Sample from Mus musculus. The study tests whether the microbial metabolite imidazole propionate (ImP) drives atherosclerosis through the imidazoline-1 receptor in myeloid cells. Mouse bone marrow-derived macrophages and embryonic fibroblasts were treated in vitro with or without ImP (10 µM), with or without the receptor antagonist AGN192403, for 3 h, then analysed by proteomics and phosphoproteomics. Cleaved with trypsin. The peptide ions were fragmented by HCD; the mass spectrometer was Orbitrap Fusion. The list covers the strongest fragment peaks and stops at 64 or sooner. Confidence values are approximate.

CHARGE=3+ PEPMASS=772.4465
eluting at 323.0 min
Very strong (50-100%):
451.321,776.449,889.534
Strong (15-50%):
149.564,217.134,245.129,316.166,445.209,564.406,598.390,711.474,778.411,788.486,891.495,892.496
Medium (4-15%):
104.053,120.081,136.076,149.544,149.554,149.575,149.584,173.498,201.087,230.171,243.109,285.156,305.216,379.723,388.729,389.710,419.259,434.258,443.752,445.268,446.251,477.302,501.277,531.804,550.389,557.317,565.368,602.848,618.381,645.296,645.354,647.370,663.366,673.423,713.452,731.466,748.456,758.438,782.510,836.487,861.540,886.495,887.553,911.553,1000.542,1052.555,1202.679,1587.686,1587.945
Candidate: (+304.21)-TAEGLLPFAEAEAFLK(+304.21)
Conf.: 99%
Formula: C96[13C]14H173N19[15N]4O30; Precursor error: +4.6 ppm; Explained intensity: 53%; Protein match: MAP7 domain-containing protein 1 (Map7d1, A2AJI0); Residues whose order the peaks leave open: T1-A2, E3-G4, P7-A11
Peak labels: immonium F at 120.081, internal-AE at 201.087, internal-PF-CO at 217.134, internal-PF at 245.129, intact tag at 305.216, internal-PFA at 316.166, internal-PFAE at 445.209, y1 at 451.321, b2 at 477.302, y2 at 564.406, b4-H2O at 645.354, b4 at 663.366, y3 at 711.474, a5 at 748.456, b5-H2O at 758.438, b5 at 776.449, y4 at 782.510, a6 at 861.540, b6 at 889.534, y5 at 911.553